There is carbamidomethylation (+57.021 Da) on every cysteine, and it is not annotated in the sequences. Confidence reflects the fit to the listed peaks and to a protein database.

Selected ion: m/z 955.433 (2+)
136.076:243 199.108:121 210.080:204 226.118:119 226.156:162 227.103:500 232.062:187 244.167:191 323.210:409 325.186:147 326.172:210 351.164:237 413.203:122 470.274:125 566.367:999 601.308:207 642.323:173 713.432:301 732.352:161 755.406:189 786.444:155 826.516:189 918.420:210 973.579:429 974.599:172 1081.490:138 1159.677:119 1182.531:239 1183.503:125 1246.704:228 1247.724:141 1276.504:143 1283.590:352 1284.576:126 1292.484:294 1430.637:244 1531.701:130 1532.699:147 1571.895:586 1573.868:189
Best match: ASGYTFTTYWMHW[Dioxidation]VK
Confidence: 0.50
Could also be: other (0.50)
Ion assignments:
y9	1283.590
y10	1430.637
immonium Y	136.076
y8	1182.531
y6	918.420
y4	601.308
y5	732.352
y11 13C	1532.699
y7	1081.490
y11	1531.701

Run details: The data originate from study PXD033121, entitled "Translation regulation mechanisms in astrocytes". The biological source of the sample is Mus musculus. Enzyme used for proteolysis: trypsin. The fragmentation method was HCD, and the measurements were made on Q Exactive HF.